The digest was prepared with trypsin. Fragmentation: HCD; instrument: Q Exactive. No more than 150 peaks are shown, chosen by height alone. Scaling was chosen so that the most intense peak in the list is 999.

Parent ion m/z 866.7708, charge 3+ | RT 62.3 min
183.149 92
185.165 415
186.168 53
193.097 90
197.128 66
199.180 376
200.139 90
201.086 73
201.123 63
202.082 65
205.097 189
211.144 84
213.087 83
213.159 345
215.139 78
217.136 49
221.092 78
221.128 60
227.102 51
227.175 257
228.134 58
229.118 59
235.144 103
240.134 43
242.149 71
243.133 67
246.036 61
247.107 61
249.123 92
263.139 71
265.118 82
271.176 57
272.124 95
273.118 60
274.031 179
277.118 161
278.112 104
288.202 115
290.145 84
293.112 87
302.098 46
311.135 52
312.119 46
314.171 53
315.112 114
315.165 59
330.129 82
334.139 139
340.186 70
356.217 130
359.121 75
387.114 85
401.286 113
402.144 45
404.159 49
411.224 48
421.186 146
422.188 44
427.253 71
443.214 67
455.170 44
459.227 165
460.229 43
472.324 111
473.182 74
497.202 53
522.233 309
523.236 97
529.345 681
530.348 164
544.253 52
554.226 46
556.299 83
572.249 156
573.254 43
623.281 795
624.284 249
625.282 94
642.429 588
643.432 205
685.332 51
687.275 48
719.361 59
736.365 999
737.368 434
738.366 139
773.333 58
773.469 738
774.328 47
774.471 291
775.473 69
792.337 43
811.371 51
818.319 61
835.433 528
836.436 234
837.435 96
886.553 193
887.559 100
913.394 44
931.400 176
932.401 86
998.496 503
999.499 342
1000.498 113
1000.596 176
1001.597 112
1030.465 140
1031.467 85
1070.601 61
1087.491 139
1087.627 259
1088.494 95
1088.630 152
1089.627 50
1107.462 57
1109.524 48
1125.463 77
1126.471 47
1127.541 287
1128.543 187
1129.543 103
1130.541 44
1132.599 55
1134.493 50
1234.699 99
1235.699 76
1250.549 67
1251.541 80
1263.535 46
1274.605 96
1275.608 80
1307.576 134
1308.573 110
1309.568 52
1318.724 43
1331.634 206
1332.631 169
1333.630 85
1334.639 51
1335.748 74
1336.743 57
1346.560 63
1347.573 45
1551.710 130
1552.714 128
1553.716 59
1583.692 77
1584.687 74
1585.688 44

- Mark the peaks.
  199.180 a2 | 227.175 b2 | 242.149 internal-LGA | 271.176 y2-NH3 | 288.202 y2 | 302.098 internal-GDE | 312.119 internal-EAE-H2O | 314.171 internal-IEA | 315.165 internal-SNL | 330.129 internal-EAE | 356.217 b3 | 401.286 y3 | 427.253 b4 | 443.214 internal-IEAE | 472.324 y4 | 529.345 y5 | 530.348 y5 M+1 | 556.299 b5 | 642.429 y6 | 643.432 y6 M+1 | 719.361 b6 | 773.469 y7 | 774.471 y7 M+1 | 775.473 y7 M+2 | 886.553 y8 | 887.559 y8 M+1 | 1000.596 y9 | 1001.597 y9 M+1 | 1070.601 y10-NH3 | 1087.627 y10 | 1088.630 y10 M+1 | 1089.627 y10 M+2 | 1134.493 b10 | 1234.699 y11 | 1235.699 y11 M+1 | 1263.535 b11 | 1318.724 y12-NH3 | 1335.748 y12 | 1336.743 y12 M+1

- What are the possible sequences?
  LIEAEYNGDEETFSNLMLGALIR
Probability: 0.90